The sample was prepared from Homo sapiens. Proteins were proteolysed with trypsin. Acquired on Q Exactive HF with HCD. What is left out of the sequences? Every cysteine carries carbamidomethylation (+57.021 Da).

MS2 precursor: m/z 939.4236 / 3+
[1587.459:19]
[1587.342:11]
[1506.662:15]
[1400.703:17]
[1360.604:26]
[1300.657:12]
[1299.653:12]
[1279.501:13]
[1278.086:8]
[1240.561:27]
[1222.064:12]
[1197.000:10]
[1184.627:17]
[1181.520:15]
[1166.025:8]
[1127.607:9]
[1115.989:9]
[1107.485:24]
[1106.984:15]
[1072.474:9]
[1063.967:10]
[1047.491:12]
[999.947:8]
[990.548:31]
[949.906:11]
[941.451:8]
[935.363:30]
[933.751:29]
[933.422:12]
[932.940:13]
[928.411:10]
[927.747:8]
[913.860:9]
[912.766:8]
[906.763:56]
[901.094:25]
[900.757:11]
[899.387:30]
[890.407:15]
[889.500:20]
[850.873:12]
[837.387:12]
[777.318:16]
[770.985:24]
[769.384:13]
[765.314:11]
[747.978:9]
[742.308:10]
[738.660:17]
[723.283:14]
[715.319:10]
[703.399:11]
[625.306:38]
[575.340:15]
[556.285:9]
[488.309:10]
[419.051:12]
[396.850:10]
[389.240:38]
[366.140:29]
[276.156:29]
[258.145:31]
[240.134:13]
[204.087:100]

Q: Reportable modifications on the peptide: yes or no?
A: Yes, modified as follows: phosphorylation on S6.

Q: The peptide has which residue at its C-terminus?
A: Lysine, written K.

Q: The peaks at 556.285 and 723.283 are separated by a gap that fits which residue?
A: Peak-to-peak difference 166.998; matches serine (S) with phosphorylation, residue mass 166.998.

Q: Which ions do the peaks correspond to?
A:
mz,ion
906.763,precursor-H3PO4+++
625.306,b6-H3PO4+
389.240,y3+
990.548,y9+
258.145,y2-H2O+
935.363,b8+
276.156,y2+
933.751,precursor-NH3+++
889.500,y8+
1400.703,y13+
1184.627,y11+
1181.520,b11-H3PO4+
575.340,y5+
723.283,b6+
1279.501,b11+
932.940,y17-NH3++
769.384,y14++
837.387,b8-H3PO4+
1047.491,y19++
1222.064,b23-H3PO4++
1300.657,y12+ isotope
933.422,precursor-H2O+++
1299.653,y12+
703.399,y6+
488.309,y4+
913.860,b16++
1115.989,b21-H3PO4++
1072.474,b20-H3PO4++
556.285,b5+
1127.607,y10+
941.451,y17++

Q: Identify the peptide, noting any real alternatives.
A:
- NVGERS[Phospho]PDQSEHTDGHTSVQSVIEK (99%)

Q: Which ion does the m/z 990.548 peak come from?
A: The ion at m/z 990.548 is y9+, corresponding to the last 9 residues (TSVQSVIEK), charge 1+.

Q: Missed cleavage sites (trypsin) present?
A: Missed cleavage count: 1; located after R5.

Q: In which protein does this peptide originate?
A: TNFAIP3-interacting protein 2 (TNIP2, Q8NFZ5), residues 181 to 205.